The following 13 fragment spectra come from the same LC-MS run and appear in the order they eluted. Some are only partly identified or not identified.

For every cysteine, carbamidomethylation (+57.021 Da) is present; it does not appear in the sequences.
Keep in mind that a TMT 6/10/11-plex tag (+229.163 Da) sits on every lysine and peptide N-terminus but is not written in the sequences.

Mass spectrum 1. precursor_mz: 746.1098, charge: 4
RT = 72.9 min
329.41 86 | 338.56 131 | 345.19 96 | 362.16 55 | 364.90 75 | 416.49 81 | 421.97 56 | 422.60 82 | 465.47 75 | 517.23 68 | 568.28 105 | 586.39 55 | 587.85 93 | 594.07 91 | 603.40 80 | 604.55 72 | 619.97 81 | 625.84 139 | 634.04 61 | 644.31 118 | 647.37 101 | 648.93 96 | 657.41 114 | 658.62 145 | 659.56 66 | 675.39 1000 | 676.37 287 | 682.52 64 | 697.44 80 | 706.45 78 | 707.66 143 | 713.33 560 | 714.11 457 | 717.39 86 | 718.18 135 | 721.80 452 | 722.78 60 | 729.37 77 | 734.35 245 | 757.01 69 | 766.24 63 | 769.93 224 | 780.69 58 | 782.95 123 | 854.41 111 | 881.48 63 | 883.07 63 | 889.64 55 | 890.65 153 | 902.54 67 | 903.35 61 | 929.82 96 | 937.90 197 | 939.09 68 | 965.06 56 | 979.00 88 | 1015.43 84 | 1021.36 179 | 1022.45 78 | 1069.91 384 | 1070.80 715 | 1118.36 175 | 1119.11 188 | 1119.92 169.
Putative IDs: none found

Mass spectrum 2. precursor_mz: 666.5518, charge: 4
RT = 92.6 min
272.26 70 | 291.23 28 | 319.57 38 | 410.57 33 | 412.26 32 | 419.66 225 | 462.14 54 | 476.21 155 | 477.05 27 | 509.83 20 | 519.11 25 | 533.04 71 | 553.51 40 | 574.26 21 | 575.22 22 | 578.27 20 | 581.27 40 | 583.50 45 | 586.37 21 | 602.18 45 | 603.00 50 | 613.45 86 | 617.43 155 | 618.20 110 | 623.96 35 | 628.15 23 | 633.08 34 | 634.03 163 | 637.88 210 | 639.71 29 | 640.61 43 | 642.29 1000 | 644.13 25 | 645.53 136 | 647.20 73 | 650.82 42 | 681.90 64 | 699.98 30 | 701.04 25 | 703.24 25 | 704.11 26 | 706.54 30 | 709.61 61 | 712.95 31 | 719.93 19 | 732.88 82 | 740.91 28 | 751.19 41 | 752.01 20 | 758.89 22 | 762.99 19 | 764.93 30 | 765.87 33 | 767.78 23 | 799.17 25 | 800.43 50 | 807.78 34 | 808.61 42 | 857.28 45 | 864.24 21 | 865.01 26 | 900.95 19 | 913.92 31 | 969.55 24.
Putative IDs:
  VDHGAEIITQS(ph)PSRS(ph)SVAS(ph)PR (35%)
  VDHGAEIITQS(ph)PSRSS(ph)VAS(ph)PR (30%)
  VDHGAEIITQS(ph)PS(ph)RSSVAS(ph)PR (10%)
Same sequence; the site is what is uncertain.
Identified fragments (top candidate): 272.26 = y2, 412.26 = y4-H3PO4, 419.66 = b6 2+, 476.21 = b7 2+, 581.27 = b3, 642.29 = prec-H3PO4 4+, 681.90 = b11-H3PO4 2+, 800.43 = y13 2+

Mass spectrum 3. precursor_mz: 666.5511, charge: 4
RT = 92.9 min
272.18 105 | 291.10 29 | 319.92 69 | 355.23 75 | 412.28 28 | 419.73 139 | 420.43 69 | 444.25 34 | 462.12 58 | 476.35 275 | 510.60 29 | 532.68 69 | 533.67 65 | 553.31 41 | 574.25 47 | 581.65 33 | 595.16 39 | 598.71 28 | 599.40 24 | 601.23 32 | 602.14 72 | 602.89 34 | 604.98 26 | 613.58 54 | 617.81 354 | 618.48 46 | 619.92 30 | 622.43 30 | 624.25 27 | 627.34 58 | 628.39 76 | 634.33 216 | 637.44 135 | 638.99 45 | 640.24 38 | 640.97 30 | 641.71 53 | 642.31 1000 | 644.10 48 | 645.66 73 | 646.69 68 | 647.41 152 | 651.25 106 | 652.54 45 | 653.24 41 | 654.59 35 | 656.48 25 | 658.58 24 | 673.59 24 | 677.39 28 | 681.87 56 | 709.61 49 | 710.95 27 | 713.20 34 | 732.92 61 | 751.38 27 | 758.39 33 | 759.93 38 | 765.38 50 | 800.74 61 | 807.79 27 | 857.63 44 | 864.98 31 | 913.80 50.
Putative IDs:
  VDHGAEIITQS(ph)PSRS(ph)SVAS(ph)PR (25%)
  VDHGAEIITQS(ph)PSRSS(ph)VAS(ph)PR (20%)
  VDHGAEIITQS(ph)PS(ph)RSSVAS(ph)PR (15%)
  VDHGAEIIT(ph)QSPSRS(ph)SVAS(ph)PR (5%)
Same sequence; the site is what is uncertain.
Identified fragments (top candidate): 272.18 = y2, 412.28 = y4-H3PO4, 419.73 = b6 2+, 444.25 = b2, 476.35 = b7 2+, 642.31 = prec-H3PO4 4+, 647.41 = b10 2+, 681.87 = b11-H3PO4 2+

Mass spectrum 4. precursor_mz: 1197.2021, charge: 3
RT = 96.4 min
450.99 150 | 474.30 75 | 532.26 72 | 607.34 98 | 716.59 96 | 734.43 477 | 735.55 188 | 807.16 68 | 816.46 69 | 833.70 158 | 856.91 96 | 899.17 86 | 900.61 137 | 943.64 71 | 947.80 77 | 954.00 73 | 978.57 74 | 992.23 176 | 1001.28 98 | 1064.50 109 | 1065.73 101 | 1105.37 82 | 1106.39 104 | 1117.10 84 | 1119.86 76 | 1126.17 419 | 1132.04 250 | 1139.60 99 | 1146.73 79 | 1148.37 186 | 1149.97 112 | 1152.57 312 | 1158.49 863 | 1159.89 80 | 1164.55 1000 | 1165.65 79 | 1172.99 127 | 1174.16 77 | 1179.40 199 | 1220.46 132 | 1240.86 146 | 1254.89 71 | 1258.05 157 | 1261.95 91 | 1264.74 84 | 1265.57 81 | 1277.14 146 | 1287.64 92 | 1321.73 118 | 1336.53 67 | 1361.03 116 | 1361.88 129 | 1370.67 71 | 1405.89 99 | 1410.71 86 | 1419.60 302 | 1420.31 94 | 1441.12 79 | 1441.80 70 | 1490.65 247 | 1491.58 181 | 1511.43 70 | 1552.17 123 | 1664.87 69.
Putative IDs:
  EDKS(ph)PSEESTTTTS(ph)PESISGSVPSSGSSGR as its M+1 isotope (35%)
  EDKSPS(ph)EESTTTTS(ph)PESISGSVPSSGSSGR as its M+1 isotope (5%)
Same sequence; the site is what is uncertain.
Identified fragments (top candidate): 450.99 = b4-H3PO4 2+, 474.30 = b2, 532.26 = y6-H2O, 607.34 = b7-H3PO4 2+, 734.43 = y8, 735.55 = y8 isotope, 833.70 = y9, 900.61 = b4-H3PO4, 1001.28 = b14-H3PO4 2+, 1064.50 = y12, 1139.60 = y23 2+, 1164.55 = prec-H3PO4 3+, 1258.05 = b19-H3PO4 2+, 1264.74 = y14, 1265.57 = y14 isotope, 1419.60 = b22-H2O 2+ or b22-NH3 2+, 1490.65 = y16, 1491.58 = y16 isotope, 1511.43 = b24-H2O 2+

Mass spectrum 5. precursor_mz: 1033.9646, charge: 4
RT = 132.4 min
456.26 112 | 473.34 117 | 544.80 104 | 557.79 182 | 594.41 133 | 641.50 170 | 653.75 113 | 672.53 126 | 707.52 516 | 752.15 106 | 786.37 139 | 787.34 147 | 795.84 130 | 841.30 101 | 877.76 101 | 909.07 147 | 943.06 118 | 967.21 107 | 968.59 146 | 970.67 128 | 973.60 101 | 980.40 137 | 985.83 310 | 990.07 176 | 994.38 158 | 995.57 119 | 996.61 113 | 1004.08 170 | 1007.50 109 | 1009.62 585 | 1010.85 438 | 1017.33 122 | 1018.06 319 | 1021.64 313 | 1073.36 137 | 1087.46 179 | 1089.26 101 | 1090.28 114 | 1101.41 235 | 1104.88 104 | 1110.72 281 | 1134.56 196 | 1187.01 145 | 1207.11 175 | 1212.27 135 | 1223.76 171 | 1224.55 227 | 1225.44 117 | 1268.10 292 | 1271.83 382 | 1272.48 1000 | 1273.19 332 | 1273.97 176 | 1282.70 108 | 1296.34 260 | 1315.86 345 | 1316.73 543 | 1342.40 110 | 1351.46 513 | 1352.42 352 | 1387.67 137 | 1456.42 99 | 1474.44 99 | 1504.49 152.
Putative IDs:
  VVETQWDVSSAASPESPEECARPEEPAS(ph)PEDPPSR as its M+1 isotope (30%)
  VVETQWDVSSAASPES(ph)PEECARPEEPASPEDPPSR as its M+1 isotope (15%)
Same sequence; the site is what is uncertain.
Identified fragments (top candidate): 456.26 = y4, 786.37 = b5, 877.76 = y23 3+, 1009.62 = prec-H3PO4 4+, 1018.06 = y18-H3PO4 2+, 1087.46 = b7, 1223.76 = y21 2+, 1272.48 = y22 2+, 1315.86 = y23 2+, 1351.46 = y24 2+

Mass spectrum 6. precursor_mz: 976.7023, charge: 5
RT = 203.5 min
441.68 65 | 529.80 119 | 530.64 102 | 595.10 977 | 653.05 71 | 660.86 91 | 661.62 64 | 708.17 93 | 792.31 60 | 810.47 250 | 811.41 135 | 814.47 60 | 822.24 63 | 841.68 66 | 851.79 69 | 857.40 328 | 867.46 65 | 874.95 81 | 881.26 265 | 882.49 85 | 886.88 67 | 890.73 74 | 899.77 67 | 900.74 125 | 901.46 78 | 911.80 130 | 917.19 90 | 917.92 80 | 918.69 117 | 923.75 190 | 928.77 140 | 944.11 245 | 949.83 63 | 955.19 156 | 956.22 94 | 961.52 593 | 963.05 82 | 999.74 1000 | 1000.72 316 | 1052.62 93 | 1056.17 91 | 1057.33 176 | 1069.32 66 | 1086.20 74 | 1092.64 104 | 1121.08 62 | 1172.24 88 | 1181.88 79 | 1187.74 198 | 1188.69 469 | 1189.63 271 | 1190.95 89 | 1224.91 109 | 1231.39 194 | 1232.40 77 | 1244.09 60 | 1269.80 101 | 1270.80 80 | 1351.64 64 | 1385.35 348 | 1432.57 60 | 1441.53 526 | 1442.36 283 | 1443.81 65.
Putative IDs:
  SQQQKPEEEAVSSSQS(ph)PTATEIPGPLGSGLMPPLPFFNK as its M+1 isotope (45%)
  SQQQKPEEEAVSSS(ph)QSPTATEIPGPLGSGLMPPLPFFNK as its M+1 isotope (10%)
Same sequence; the site is what is uncertain.
Identified fragments (top candidate): 529.80 = b5 2+, 595.10 = y8 2+, 857.40 = b11 2+, 881.26 = y5, 900.74 = b12 2+, 944.11 = b13 2+, 999.74 = y17 2+, 1056.17 = y18 2+, 1086.20 = b16-H3PO4 2+, 1188.69 = y8, 1189.63 = y8 isotope, 1269.80 = b19 2+, 1441.53 = b22 2+

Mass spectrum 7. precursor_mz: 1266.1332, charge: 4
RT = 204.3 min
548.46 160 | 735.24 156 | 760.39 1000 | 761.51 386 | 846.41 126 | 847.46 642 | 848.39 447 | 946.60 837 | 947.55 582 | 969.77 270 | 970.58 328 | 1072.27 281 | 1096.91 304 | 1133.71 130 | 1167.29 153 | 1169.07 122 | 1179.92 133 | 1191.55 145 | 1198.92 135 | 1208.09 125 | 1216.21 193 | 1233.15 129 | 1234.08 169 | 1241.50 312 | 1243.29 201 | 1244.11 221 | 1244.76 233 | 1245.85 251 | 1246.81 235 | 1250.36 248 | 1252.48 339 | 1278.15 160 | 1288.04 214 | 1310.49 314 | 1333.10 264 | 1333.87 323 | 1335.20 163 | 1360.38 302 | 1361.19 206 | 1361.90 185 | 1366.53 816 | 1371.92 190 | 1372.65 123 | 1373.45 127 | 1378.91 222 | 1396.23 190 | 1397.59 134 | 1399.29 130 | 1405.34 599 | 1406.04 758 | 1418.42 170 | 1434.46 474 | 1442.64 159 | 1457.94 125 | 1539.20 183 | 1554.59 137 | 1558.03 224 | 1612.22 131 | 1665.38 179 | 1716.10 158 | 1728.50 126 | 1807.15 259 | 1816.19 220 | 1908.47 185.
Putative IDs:
  TQEPAEPQKDELLGFTDQSFS(ph)PEDAESLSVLSVVSPDTAK as its M+2 isotope (35%)
  TQEPAEPQKDELLGFTDQSFSPEDAES(ph)LSVLSVVSPDTAK as its M+2 isotope (10%)
  TQEPAEPQKDELLGFTDQSFSPEDAESLS(ph)VLSVVSPDTAK as its M+2 isotope (10%)
  TQEPAEPQKDELLGFTDQS(ph)FSPEDAESLSVLSVVSPDTAK as its M+2 isotope (10%)
Same sequence; the site is what is uncertain.
Identified fragments (top candidate): 548.46 = y3, 760.39 = y5, 761.51 = y5 isotope, 847.46 = y6, 848.39 = y6 isotope, 946.60 = y7, 947.55 = y7 isotope, 969.77 = b13 2+, 1179.92 = b17 2+, 1241.50 = prec-H3PO4 4+, 1244.11 = y21 2+ or b18 2+, 1245.85 = y10, 1246.81 = y10 isotope, 1288.04 = y22 2+

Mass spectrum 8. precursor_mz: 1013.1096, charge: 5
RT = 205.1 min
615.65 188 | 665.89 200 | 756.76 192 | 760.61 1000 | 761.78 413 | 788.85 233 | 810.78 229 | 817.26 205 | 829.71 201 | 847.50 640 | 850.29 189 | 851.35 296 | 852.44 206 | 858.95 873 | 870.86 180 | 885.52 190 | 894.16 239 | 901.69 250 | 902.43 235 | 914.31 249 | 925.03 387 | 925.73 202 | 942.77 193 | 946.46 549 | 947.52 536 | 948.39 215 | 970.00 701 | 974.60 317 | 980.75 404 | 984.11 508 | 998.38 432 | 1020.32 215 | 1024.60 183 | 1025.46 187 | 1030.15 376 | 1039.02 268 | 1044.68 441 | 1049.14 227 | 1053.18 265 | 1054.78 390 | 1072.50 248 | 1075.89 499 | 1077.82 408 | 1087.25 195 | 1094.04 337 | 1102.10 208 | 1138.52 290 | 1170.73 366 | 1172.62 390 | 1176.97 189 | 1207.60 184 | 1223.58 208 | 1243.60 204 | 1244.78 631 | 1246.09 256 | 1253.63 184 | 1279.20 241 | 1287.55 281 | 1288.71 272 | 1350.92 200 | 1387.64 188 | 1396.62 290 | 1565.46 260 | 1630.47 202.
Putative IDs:
  TQEPAEPQKDELLGFTDQSFS(ph)PEDAESLSVLSVVSPDTAK as its M+2 isotope (45%)
  TQEPAEPQKDELLGFTDQSFSPEDAES(ph)LSVLSVVSPDTAK as its M+2 isotope (10%)
  TQEPAEPQKDELLGFTDQSFSPEDAESLS(ph)VLSVVSPDTAK as its M+2 isotope (10%)
  TQEPAEPQKDELLGFTDQS(ph)FSPEDAESLSVLSVVSPDTAK as its M+2 isotope (10%)
Same sequence; the site is what is uncertain.
Identified fragments (top candidate): 760.61 = y5, 761.78 = y5 isotope, 847.50 = y6, 885.52 = b6, 946.46 = y7, 970.00 = b13 2+, 998.38 = b14 2+, 1087.25 = y19 2+, 1170.73 = y20 2+, 1287.55 = y22 2+ or b19 2+

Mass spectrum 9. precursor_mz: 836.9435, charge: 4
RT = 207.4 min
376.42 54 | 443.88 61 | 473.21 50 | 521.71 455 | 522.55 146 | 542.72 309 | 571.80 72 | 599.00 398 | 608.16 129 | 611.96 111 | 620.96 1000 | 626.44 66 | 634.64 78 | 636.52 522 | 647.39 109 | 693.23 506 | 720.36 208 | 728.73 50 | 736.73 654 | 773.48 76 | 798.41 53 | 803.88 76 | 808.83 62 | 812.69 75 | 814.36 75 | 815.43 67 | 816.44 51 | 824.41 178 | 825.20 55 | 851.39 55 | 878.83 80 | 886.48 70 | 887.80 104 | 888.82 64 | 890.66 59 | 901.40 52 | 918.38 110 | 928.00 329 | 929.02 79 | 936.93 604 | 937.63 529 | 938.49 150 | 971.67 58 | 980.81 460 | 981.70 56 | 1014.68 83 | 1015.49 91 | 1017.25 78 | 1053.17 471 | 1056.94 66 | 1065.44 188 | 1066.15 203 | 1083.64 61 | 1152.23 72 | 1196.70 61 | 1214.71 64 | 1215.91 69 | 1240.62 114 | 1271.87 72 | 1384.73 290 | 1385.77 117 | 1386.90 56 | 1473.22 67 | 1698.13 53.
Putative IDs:
  ETEALLQSIGISPEPPLVPTPMS(ph)PSSK as its M+1 isotope (90%)
Elemental formula: C140[13C]8H246N31[15N]2O49PS
Calculated monoisotopic mass: 3342.7440 Da
Intensity explained: 59%
Bond coverage: 13 of 26
Identified fragments: 376.42 = y1, 521.71 = y7 2+, 571.80 = y9-H3PO4 2+, 608.16 = b9 2+, 620.96 = y9 2+, 636.52 = b10 2+, 647.39 = y4, 693.23 = b11 2+, 736.73 = b12 2+, 773.48 = b5, 814.36 = y5, 824.41 = y13 2+, 886.48 = b6, 928.00 = y15-H2O 2+, 936.93 = y15 2+, 971.67 = y16-H2O 2+, 980.81 = y16 2+, 1014.68 = b7, 1065.44 = y18 2+, 1083.64 = b8-H2O, 1196.70 = b9-H2O, 1214.71 = b9, 1240.62 = y9, 1271.87 = b10, 1384.73 = b11, 1385.77 = b11 isotope

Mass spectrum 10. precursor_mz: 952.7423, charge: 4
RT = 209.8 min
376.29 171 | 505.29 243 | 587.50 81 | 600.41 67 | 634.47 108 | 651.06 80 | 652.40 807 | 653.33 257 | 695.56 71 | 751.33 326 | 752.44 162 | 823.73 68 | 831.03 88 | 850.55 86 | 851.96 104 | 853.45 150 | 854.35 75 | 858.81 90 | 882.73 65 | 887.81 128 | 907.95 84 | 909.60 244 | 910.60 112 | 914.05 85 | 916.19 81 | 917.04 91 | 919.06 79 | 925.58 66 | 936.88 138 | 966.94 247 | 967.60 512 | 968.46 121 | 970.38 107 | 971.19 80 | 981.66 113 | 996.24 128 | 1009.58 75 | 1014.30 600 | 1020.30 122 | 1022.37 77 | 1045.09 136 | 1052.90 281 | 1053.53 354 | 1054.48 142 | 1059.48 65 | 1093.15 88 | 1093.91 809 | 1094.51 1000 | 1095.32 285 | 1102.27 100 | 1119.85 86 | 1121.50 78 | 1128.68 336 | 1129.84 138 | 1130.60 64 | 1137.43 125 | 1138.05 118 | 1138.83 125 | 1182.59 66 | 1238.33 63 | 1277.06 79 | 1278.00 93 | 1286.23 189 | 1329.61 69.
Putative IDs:
  FN(deam)GSTEALDKLDADAVS(ph)PTVSQLSAVFEK (65%)
  FNGSTEALDKLDADAVS(ph)PTVSQ(deam)LSAVFEK (20%)
Identified fragments (top candidate): 376.29 = y1, 505.29 = y2, 634.47 = y3-H2O, 652.40 = y3, 653.33 = y3 isotope, 751.33 = y4, 752.44 = y4 isotope, 887.81 = y15-H3PO4 2+ or y21-H3PO4 3+, 909.60 = y6, 910.60 = y6 isotope, 936.88 = y15 2+, 981.66 = y23 3+, 1045.09 = b16-H2O 2+, 1094.51 = y19-H3PO4 2+, 1128.68 = b17-H2O 2+, 1138.05 = b17 2+, 1277.06 = b20-H2O 2+, 1286.23 = b20 2+, 1329.61 = b21 2+

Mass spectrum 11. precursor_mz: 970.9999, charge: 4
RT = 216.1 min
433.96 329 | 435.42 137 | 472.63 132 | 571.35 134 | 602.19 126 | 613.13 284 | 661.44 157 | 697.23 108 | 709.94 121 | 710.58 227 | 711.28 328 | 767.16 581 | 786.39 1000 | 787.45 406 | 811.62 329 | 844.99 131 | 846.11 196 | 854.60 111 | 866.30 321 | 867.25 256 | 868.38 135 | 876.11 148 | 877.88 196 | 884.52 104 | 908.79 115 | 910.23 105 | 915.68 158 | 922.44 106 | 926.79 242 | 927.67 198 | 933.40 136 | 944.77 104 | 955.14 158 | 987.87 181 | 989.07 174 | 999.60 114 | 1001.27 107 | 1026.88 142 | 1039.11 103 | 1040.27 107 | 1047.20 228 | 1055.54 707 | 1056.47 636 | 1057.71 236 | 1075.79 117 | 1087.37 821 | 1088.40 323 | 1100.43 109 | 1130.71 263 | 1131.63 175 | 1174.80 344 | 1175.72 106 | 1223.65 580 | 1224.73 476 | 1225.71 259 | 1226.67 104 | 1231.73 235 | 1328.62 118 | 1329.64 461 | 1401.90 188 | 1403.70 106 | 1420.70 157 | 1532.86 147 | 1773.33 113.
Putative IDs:
  ILDPNSGEPAPVLSS(ph)PTPTDLSTFLSFPSPEK as its M+2 isotope (30%)
  ILDPNSGEPAPVLSSPTPTDLSTFLS(ph)FPSPEK as its M+2 isotope (25%)
  ILDPNSGEPAPVLSSPTPTDLSTFLSFPS(ph)PEK as its M+2 isotope (10%)
  ILDPNSGEPAPVLSSPT(ph)PTDLSTFLSFPSPEK as its M+2 isotope (5%)
Same sequence; the site is what is uncertain.
Identified fragments (top candidate): 571.35 = b3, 602.19 = y3, 710.58 = b12 2+, 767.16 = b13 2+, 786.39 = y5, 787.45 = y5 isotope, 933.40 = y6, 1047.20 = y17 2+, 1055.54 = b8, 1100.43 = b20-H3PO4 2+, 1130.71 = y18 2+, 1223.65 = b10, 1224.73 = b10 isotope, 1328.62 = y22 2+, 1401.90 = b12-H2O, 1532.86 = b13

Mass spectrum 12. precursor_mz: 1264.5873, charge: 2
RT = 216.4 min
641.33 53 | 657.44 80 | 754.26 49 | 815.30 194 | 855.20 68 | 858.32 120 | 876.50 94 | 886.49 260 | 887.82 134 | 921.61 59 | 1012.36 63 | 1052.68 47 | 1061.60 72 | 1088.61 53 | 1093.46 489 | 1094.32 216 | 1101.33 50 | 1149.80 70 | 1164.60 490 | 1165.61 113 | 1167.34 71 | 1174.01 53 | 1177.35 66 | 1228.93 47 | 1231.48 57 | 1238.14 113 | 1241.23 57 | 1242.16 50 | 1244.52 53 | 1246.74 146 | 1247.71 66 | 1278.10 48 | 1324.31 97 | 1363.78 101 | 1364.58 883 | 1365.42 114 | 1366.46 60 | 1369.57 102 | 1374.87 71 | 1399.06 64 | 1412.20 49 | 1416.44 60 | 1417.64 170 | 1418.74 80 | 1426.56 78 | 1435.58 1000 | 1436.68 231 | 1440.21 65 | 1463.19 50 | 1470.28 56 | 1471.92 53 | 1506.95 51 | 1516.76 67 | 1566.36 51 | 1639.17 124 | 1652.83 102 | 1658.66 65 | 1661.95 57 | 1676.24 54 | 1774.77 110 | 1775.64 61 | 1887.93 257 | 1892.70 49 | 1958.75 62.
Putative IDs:
  TFCGT(ph)PDYIAPEIIAYQPY (80%)
  TFCGTPDY(ph)IAPEIIAYQPY (10%)
  T(ph)FCGTPDYIAPEIIAYQPY (10%)
Same sequence; the site is what is uncertain.
Identified fragments (top candidate): 641.33 = y5, 754.26 = y6, 858.32 = b5-H2O, 876.50 = b5, 1093.46 = y9, 1094.32 = y9 isotope, 1164.60 = y10, 1165.61 = y10 isotope, 1364.58 = b9, 1365.42 = b9 isotope, 1417.64 = b10-H2O, 1418.74 = b10-H2O isotope, 1435.58 = b10, 1436.68 = b10 isotope, 1652.83 = y14, 1774.77 = b13, 1775.64 = b13 isotope, 1887.93 = b14

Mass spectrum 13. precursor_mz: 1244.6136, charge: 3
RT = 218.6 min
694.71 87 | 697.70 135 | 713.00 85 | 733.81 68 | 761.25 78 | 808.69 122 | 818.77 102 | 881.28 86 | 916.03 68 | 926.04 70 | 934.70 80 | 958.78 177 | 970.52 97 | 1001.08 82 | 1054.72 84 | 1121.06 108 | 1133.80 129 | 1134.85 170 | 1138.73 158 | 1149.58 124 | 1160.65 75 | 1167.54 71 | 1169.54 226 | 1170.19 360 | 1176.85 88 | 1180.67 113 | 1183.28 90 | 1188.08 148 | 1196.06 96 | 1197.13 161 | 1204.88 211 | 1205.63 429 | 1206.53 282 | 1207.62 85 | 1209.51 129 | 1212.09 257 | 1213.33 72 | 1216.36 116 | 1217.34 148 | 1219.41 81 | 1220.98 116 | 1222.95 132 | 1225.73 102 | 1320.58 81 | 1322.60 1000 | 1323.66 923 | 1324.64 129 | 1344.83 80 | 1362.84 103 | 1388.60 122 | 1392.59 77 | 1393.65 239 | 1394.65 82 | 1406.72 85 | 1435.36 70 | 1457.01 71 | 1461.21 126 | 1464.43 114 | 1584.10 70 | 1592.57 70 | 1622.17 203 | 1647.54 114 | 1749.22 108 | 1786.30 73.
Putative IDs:
  GAS(ph)PVPESSLTADLLSVDAFAAPSPASTAS(ph)PAK as its M+1 isotope (60%)
  GASPVPES(ph)SLTADLLSVDAFAAPSPASTAS(ph)PAK as its M+1 isotope (10%)
  GASPVPESS(ph)LTADLLSVDAFAAPSPASTAS(ph)PAK as its M+1 isotope (5%)
Same sequence; the site is what is uncertain.
Identified fragments (top candidate): 761.25 = b13 2+, 970.52 = y7, 1138.73 = y9, 1149.58 = y22-H3PO4 2+, 1160.65 = b21-H2O 2+, 1169.54 = b21 2+, 1196.06 = b22-H2O 2+, 1204.88 = b23-H3PO4 2+ or b22 2+, 1225.73 = y10, 1322.60 = y11, 1323.66 = y11 isotope, 1388.60 = b12-H2O, 1392.59 = y26 2+, 1393.65 = y12, 1394.65 = y12 isotope, 1406.72 = b12

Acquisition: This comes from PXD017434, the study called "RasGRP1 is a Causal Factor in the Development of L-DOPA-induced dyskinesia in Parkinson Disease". Source organism: Mus musculus. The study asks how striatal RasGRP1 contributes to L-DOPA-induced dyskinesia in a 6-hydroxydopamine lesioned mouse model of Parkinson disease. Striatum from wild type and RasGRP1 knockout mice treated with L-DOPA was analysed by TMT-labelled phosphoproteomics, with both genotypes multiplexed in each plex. Striatum lysed in RIPA, acetone precipitated, reduced/alkylated, trypsin digested, TMT labelled and pooled; phosphopeptides enriched with Fe-NTA; nanoLC on PepMap C18 (240 min gradient), Orbitrap Fusion SPS-MS3. Sample conditions: material: striatum; treatment: L-DOPA; extract: phosphopeptide enrichment (Fe-NTA). Enzyme: trypsin. The fragmentation method was CID, and the measurements were made on Orbitrap Fusion. Expect fragment mass errors of up to 0.5 m/z.